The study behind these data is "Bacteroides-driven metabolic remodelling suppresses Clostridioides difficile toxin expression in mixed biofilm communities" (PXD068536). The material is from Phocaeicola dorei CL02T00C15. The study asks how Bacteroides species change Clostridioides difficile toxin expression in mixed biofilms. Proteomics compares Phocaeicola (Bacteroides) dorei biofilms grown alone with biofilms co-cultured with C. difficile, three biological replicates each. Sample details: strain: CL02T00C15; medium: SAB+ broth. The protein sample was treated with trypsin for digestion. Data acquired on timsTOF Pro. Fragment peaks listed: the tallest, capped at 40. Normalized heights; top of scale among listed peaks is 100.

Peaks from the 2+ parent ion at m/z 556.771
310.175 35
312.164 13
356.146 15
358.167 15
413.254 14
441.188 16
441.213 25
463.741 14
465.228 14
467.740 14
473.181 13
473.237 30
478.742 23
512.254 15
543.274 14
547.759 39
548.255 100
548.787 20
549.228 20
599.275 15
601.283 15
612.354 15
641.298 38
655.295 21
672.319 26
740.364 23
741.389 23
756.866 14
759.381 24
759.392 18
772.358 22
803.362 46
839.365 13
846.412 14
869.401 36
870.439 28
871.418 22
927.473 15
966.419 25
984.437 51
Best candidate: KDEVEAMYK, probability 99%
Calculated mass: 1111.5220 Da; Explained intensity: 53%; Neutral mass: 1111.527 Da; Order taken from the database: none
Peak labels: y_2 at 310.175 | y_3 at 441.213 | y_4 at 512.254 | y_5 at 641.298 | y_6 at 740.364 | y_7 at 869.401 | y_8 at 984.437 | b_5 at 601.283 | b_6 at 672.319 | b_7 at 803.362 | b_8 at 966.419 | b_3-17 at 356.146 | b_6-17 at 655.295 | p-18^2+ at 547.759 | p-17^2+ at 548.255